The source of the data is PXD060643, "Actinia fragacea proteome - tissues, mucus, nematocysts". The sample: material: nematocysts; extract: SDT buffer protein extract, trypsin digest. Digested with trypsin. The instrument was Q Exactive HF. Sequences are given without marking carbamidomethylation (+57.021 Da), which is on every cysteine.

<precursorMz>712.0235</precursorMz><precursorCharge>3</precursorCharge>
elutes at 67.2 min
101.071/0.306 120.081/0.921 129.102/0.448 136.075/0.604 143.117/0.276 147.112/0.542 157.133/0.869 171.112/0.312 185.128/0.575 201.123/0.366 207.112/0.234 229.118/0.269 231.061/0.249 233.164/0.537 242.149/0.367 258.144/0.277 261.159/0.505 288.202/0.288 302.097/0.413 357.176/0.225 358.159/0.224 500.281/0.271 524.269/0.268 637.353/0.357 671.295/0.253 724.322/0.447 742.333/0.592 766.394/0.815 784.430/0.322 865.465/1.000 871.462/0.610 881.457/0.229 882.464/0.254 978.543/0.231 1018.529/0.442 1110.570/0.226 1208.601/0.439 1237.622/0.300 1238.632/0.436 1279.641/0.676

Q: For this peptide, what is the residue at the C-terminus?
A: Lysine, i.e. K.

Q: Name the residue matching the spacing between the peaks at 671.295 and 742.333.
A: With a residue mass of 71.037, alanine (A) matches the gap of 71.038.

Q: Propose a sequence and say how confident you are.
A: EDLQGQAIAN(deam)DIVELDYVK - near certain, 98%

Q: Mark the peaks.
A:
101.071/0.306 [imm Q] 120.081/0.921 [unassigned] 129.102/0.448 [y1-H2O] 136.075/0.604 [imm Y] 143.117/0.276 [unassigned] 147.112/0.542 [y1] 157.133/0.869 [unassigned] 171.112/0.312 [unassigned] 185.128/0.575 [unassigned] 201.123/0.366 [unassigned] 207.112/0.234 [unassigned] 229.118/0.269 [unassigned] 231.061/0.249 [unassigned] 233.164/0.537 [unassigned] 242.149/0.367 [unassigned] 258.144/0.277 [unassigned] 261.159/0.505 [unassigned] 288.202/0.288 [unassigned] 302.097/0.413 [int. AN(deam)D] 357.176/0.225 [int. DLQ] 358.159/0.224 [b3] 500.281/0.271 [unassigned] 524.269/0.268 [y4] 637.353/0.357 [y5] 671.295/0.253 [b6] 724.322/0.447 [b7-H2O] 742.333/0.592 [b7] 766.394/0.815 [y6] 784.430/0.322 [unassigned] 865.465/1.000 [y7] 871.462/0.610 [unassigned] 881.457/0.229 [unassigned] 882.464/0.254 [unassigned] 978.543/0.231 [y8] 1018.529/0.442 [unassigned] 1110.570/0.226 [unassigned] 1208.601/0.439 [y10] 1237.622/0.300 [unassigned] 1238.632/0.436 [unassigned] 1279.641/0.676 [y11]

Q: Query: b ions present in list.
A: b3, b6 and b7.